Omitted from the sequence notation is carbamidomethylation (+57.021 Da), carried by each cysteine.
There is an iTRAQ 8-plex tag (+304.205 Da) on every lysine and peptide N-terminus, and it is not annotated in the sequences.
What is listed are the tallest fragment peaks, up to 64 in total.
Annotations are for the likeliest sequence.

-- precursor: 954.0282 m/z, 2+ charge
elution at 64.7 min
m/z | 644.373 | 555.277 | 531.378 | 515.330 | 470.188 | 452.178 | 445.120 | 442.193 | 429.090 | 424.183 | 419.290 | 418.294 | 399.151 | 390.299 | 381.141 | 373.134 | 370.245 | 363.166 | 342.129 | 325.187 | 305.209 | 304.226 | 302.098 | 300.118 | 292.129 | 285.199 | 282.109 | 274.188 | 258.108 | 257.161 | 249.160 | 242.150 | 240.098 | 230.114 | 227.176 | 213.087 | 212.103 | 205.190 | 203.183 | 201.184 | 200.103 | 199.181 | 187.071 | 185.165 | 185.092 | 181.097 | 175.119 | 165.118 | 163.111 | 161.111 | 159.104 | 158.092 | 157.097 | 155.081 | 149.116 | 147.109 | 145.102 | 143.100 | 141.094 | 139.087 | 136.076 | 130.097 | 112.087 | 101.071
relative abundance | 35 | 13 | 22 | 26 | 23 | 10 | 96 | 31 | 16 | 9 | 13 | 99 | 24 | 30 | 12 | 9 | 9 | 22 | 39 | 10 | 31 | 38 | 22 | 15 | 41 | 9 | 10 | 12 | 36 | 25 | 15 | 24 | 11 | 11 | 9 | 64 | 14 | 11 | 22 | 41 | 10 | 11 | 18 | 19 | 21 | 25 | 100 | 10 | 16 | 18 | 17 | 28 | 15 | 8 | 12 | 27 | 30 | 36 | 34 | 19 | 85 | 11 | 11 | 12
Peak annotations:
- y1, 175.119
- y2, 274.188
- y5, 515.330
- y6, 644.373
- b1, 418.294
- b2, 531.378
- y1-NH3, 158.092
- y2-NH3, 257.161
- y3-NH3, 370.245
- a1, 390.299
- internal-AAS-H2O, 212.103
- internal-AAS, 230.114
- internal-EGA-H2O, 240.098
- internal-GAL, 242.150
- internal-EGA, 258.108
- internal-SPD-H2O, 282.109
- internal-SPD, 300.118
- internal-DEG, 302.098
- internal-PDE, 342.129
- internal-YQA, 363.166
- internal-DEGA, 373.134
- internal-PDEG, 399.151
- internal-PDEGA, 470.188
- immonium Q, 101.071
- immonium R-NH3, 112.087
- immonium Y, 136.076
- intact tag, 305.209
- b1 13C, 419.290
Best match: IIYQAASPDEGALVR, 90%
Elemental formula: C78[13C]7H139N22[15N]O26 | Calculated monoisotopic mass: 1906.0467 Da | Precursor mass error: -2.5 ppm | Share of listed intensity explained: 50% | Bond coverage: 6 of 14 | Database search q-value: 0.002 | Protein: Phospholipid-transporting ATPase (Atp8a1, A6JDA0) | Position in protein: 484-498

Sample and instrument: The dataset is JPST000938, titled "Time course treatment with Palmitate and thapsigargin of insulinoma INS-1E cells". Species: Rattus rattus. Experimental condition: material: INS-1E insulinoma cells; strain: INS-1E. The peptides come from proteins digested with trypsin. Setup: LTQ Orbitrap Velos, HCD.